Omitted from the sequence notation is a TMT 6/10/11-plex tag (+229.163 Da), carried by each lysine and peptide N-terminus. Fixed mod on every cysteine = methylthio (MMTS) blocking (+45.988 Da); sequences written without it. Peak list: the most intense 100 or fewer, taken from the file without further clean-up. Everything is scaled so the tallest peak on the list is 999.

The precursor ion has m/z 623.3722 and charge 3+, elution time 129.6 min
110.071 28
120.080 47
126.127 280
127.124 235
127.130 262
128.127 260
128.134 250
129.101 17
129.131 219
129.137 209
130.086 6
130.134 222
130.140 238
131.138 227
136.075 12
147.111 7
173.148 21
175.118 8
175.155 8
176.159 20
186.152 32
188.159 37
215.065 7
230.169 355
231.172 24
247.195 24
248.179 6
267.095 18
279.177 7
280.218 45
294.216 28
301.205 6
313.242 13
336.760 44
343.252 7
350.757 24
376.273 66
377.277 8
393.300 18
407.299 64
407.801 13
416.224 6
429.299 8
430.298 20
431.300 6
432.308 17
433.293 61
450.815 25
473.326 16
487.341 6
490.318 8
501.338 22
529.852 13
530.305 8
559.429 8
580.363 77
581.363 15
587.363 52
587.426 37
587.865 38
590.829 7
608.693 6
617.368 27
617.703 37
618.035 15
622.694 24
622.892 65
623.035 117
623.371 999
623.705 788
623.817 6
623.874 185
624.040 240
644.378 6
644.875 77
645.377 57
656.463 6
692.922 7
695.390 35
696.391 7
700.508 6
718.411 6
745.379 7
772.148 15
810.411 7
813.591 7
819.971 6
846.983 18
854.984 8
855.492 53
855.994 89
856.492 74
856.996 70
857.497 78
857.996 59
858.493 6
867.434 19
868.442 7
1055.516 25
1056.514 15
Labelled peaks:
ion	m/z
y1	376.273
y2	433.293
y3	580.363
y4	695.390
y5	810.411
y6	867.434
y8	1055.516
b1	587.426
b1++	294.216
b2	700.508
b2++	350.757
b3	813.591
b3++	407.299
b4++	450.815
b5++	501.338
b6++	529.852
b7++	587.363
b8++	644.875
b9++	718.411
a1	559.429
precursor-H2O+++	617.368
precursor+++	623.371
imm. F	120.080
cleaved tag	230.169
reporter	126.127
reporter	127.124
reporter	127.130
reporter	128.127
reporter	128.134
reporter	129.131
reporter	129.137
reporter	130.134
reporter	130.140
reporter	131.138
cleaved tag iso1	231.172
y1 iso1	377.277
b3++ iso1	407.801
y3 iso1	581.363
b7++ iso1	587.865
precursor-H2O+++ iso1	617.703
precursor-H2O+++ iso2	618.035
precursor+++ iso1	623.705
precursor+++ iso2	624.040
b8++ iso1	645.377
y4 iso1	696.391
y6 iso1	868.442
y8 iso1	1056.514
Plausible peptides:
1) KLLSTGDDFGK: 99%
Modifications: only the fixed ones; Protein match: Echinoderm microtubule-associated protein-like 1 (Eml1, Q4V8C3); Residues: 751-761; Species: Rattus norvegicus; Measured neutral mass: 1867.095 Da; Residues whose order the peaks leave open: none

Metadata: Species in the dataset: Mus musculus and Rattus norvegicus. The proteins were cleaved with trypsin. Data acquired on Q Exactive HF.